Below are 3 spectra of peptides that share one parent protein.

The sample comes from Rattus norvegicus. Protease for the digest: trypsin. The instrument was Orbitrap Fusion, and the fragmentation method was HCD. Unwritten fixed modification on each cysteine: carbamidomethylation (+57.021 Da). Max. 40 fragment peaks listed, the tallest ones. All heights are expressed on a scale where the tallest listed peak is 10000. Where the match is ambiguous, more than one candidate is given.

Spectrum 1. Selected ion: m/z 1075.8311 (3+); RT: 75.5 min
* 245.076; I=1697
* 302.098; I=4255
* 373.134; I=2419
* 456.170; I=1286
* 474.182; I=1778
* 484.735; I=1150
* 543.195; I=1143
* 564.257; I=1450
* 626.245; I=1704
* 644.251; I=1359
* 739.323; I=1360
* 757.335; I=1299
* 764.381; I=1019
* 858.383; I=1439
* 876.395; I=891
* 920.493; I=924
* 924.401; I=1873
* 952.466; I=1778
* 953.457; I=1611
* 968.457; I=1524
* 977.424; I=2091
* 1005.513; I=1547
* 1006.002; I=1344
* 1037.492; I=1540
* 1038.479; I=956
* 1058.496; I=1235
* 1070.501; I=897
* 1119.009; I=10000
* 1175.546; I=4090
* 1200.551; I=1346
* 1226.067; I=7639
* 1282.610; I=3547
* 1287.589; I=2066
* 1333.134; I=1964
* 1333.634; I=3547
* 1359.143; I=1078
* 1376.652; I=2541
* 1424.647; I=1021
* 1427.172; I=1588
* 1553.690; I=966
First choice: DEGATSTLTLSPVGVEDEHSYLCTVTCQR (0.99)
Fragment ions: 245.076: b2, 302.098: b3, 373.134: b4, 456.170: b5-H2O, 474.182: b5, 564.257: y4, 644.251: b7-H2O, 757.335: b8-H2O, 764.381: y6, 858.383: b9-H2O, 876.395: b9, 924.401: y7, 977.424: y16²⁺, 1037.492: y8, 1058.496: b11-H2O, 1119.009: y19²⁺, 1175.546: y20²⁺, 1200.551: y9, 1226.067: y21²⁺, 1282.610: y22²⁺, 1287.589: y10, 1333.134: y23²⁺, 1333.634: y23²⁺+i, 1376.652: y24²⁺, 1424.647: y11, 1427.172: y25²⁺, 1553.690: y12

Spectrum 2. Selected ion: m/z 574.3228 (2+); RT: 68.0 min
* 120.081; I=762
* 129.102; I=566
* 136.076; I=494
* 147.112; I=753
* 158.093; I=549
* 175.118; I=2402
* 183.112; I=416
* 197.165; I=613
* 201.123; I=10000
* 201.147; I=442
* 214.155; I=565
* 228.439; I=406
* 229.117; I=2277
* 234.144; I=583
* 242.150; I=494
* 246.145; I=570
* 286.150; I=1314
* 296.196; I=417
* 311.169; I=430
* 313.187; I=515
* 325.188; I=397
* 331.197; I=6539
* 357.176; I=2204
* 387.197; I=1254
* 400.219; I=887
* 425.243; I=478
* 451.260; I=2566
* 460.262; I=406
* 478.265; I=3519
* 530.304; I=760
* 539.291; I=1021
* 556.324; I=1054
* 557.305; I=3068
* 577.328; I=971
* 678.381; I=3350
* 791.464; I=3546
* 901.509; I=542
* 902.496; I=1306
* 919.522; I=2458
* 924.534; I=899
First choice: DIQLTVFPSK (0.99)
Fragment ions: 120.081: F immonium, 129.102: y1-H2O, 147.112: y1, 201.123: a2, 214.155: internal IQ-CO, 229.117: b2, 234.144: y2, 242.150: internal IQ, 313.187: y3-H2O, 331.197: y3, 357.176: b3, 451.260: y8-H2O²⁺, 460.262: y8²⁺, 478.265: y4, 577.328: y5, 678.381: y6, 791.464: y7, 901.509: y8-H2O, 902.496: y8-NH3, 919.522: y8

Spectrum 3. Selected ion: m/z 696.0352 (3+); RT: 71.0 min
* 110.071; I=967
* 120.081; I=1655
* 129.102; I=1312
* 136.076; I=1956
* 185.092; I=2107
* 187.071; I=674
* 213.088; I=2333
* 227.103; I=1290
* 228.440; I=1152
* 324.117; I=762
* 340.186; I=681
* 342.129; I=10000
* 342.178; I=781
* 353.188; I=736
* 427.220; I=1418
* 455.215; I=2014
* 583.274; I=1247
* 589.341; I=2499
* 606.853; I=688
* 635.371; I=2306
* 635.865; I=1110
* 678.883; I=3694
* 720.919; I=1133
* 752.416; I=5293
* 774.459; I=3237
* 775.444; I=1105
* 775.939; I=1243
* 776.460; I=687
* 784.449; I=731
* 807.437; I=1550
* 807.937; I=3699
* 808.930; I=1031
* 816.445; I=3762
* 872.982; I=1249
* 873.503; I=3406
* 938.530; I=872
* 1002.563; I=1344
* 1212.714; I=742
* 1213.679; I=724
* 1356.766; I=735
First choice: DPEIQFSGPLEVGKPVM(+15.99)VK (0.99)
Fragment ions: 120.081: F immonium, 129.102: y1-H2O, 185.092: a2, 213.088: b2, 227.103: internal PE, 324.117: b3-H2O, 340.186: internal PEI, 342.129: b3, 427.220: a4, 455.215: b4, 583.274: b5, 589.341: y5, 606.853: y11²⁺, 635.371: y12²⁺, 678.883: y13²⁺, 752.416: y14²⁺, 774.459: y7, 784.449: y15-CH4SO²⁺, 807.437: y15-H2O²⁺, 807.937: y15-NH3²⁺, 816.445: y15²⁺, 872.982: y16²⁺, 1002.563: y9, 1212.714: y11, 1356.766: y13

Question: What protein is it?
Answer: Vascular cell adhesion protein 1 (Vcam1, P29534).

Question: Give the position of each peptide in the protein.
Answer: DPEIQFSGPLEVGKPVMVK (118-136), DEGATSTLTLSPVGVEDEHSYLCTVTCQR (361-389), DIQLTVFPSK (602-611).

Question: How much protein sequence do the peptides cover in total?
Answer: The peptides cover 58 of the 739 residues, i.e. 8%.